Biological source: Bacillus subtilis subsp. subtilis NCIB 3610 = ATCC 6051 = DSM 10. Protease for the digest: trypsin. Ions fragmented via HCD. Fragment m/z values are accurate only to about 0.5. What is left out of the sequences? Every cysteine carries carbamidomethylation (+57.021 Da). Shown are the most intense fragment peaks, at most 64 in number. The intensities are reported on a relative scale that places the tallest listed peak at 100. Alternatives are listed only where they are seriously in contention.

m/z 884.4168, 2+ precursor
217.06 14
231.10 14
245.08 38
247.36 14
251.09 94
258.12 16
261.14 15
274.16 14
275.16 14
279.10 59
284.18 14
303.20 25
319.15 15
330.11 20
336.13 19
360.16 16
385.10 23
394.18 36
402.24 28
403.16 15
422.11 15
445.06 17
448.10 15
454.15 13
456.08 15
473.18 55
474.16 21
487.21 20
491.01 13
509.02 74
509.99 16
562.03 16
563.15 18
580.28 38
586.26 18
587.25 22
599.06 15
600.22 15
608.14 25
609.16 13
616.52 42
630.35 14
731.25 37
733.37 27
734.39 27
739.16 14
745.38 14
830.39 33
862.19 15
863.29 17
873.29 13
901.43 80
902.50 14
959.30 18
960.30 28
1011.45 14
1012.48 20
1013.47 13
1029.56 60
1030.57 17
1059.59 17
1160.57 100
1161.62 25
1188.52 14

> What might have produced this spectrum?
DYDDVMQAVDEAIKR
Confidence: 99%

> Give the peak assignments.
a2	251.09
b2-H2O	261.14
b2	279.10
y2	303.20
b3	394.18
y4	487.21
b4-H2O	491.01
b4	509.02
b4 iso1	509.99
b5	608.14
b5 iso1	609.16
y5	616.52
y11++	630.35
y6	731.25
b6	739.16
y13++	745.38
y7	830.39
y8	901.43
y8 iso1	902.50
y9-NH3	1012.48
y9-NH3 iso1	1013.47
y9	1029.56
y9 iso1	1030.57
y10	1160.57
y10 iso1	1161.62

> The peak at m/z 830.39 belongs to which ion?
m/z 830.39 is assigned as y7, that is, the last 7 residues (VDEAIKR), charge 1+.

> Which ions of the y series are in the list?
y2, y4, y5, y6, y7, y8, y9, y10, y11 and y13.

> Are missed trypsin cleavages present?
1, located after K14.

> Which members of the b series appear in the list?
b2, b3, b4, b5 and b6.